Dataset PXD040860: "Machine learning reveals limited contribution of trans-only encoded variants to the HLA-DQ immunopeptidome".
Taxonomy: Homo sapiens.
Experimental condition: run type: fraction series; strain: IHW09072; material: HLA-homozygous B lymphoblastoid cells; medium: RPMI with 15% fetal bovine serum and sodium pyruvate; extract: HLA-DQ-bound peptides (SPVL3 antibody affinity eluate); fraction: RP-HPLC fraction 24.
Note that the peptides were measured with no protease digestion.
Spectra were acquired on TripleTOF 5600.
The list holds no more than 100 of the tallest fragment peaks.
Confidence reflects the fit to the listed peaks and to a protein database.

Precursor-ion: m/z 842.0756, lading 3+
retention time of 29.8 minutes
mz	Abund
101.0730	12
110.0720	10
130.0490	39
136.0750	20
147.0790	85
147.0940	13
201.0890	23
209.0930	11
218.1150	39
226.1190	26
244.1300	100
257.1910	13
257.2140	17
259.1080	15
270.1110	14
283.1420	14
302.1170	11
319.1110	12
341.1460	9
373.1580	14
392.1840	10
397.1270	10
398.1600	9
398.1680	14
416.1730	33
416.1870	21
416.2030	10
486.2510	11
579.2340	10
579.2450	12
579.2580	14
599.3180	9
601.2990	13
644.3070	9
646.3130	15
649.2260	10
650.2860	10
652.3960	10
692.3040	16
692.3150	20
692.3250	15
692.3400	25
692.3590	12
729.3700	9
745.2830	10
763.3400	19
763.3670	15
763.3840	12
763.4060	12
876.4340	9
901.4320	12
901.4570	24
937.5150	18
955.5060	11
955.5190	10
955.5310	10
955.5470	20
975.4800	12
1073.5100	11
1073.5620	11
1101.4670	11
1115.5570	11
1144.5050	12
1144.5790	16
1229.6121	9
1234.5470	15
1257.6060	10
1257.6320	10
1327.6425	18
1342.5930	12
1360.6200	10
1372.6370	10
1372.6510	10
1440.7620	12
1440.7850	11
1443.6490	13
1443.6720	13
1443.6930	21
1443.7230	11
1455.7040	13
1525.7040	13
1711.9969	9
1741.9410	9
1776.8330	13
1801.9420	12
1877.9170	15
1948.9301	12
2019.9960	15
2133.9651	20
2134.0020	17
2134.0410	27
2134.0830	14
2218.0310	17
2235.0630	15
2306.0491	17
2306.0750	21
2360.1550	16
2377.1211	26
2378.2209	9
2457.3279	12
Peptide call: DGKDYIALNEDLRSWTAADTAAQ
P(correct): 75%
Alternative assignments: DGKDYLALNEDLRSWTAADTAAQ (25%)
Precursor neutral mass: 2523.205 Da
Identified fragments for the leading candidate: 101.0730 (immonium Q); 130.0490 (y1-NH3); 136.0750 (immonium Y); 147.0790 (y1); 201.0890 (y2-NH3); 218.1150 (y2); 226.1190 (int(TAA-H2O)); 244.1300 (int(TAA)); 283.1420 (b3-H2O); 373.1580 (y4-NH3); 392.1840 (int(DYI)); 398.1680 (b4-H2O); 416.1730 (b4); 579.2450 (b5); 692.3250 (b6); 763.3670 (b7); 876.4340 (b8); 1234.5470 (b11); 1776.8330 (b15); 1877.9170 (b16); 1948.9301 (b17); 2019.9960 (b18); 2218.0310 (b20-H2O); 2360.1550 (b22-H2O); 2378.2209 (b22)